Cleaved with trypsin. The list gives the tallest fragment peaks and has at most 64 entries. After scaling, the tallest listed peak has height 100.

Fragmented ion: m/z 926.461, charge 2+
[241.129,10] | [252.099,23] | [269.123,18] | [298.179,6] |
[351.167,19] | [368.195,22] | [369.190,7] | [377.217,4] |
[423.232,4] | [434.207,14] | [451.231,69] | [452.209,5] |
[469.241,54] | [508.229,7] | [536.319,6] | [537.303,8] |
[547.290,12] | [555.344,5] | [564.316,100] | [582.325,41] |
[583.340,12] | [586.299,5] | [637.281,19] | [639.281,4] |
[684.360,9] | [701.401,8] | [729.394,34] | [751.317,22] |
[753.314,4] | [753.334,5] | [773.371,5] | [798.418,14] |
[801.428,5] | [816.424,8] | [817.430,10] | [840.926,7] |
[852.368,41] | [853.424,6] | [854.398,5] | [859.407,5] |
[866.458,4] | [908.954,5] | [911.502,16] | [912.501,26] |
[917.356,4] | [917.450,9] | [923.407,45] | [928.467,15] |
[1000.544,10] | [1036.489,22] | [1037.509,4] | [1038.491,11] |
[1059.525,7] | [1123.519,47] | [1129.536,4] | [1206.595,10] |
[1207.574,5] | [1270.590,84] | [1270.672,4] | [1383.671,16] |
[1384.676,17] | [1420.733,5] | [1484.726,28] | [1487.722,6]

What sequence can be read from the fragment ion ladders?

The precursor, m/z 926.461 with charge state 2+, has neutral mass 1850.907 Da.

Start at 19.018 (water plus a proton) and follow the y series from the C-terminus:
y? 508.229: +489.211 = an unread stretch
y? 637.281: +129.052 = E
y? 751.317: +114.036 = N
y? 852.368: +101.051 = T
y? 923.407: +71.039 = A
y? 1036.489: +113.082 = L/I
y? 1123.519: +87.030 = S
y? 1270.590: +147.071 = F
y? 1383.671: +113.081 = L/I
y? 1484.726: +101.055 = T
Beyond the last y ion, up to the whole peptide (MH+): 367.19 = an unread stretch

With a proton (1.007) as the starting point, the b ladder from the N-terminus reads:
b2 269.123: +268.116 = maybe H + M; order not shown
b3 368.195: +99.072 = V
b4 469.241: +101.046 = T
b5 582.325: +113.084 = L/I
b6 729.394: +147.069 = F
b7 816.424: +87.030 = S
b9 1000.544: +184.120 = maybe A + L/I; order not shown

Sequence with mass gaps: (268.116 Da)VTLFSLATNE(489.211 Da). L stands for leucine or isoleucine, which have the same mass.

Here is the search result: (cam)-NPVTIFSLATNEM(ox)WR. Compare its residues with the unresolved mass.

- (cam)-NP: calculated 268.117, observed 268.116
- M(ox)WR: calculated 489.216, observed 489.211
The peptide's calculated mass is 1850.899 Da.

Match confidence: very likely
Peaks accounted for:
* 564.316 = b5-H2O
* 1270.590 = y10
* 451.231 = b4-H2O
* 469.241 = b4
* 1123.519 = y9
* 923.407 = y7
* 582.325 = b5
* 852.368 = y6
* 729.394 = b6
* 1484.726 = y12
* 252.099 = b2-NH3
* 368.195 = b3
* 751.317 = y5
* 1036.489 = y8
* 637.281 = y4
* 351.167 = b3-NH3
* 269.123 = b2
* 1384.676 = y11+i
* 911.502 = b8-H2O
* 1383.671 = y11
* 798.418 = b7-H2O
* 241.129 = a2
* 1000.544 = b9
* 1206.595 = y10-CH4SO
* 917.450 = prec-H2O(2+)
* 816.424 = b7
* 701.401 = a6
* 840.926 = y14(2+)
* 508.229 = y3
* 1059.525 = y9-CH4SO
* 298.179 = internal-PVT
* 452.209 = b4-NH3
* 1420.733 = y12-CH4SO
* 859.407 = y7-CH4SO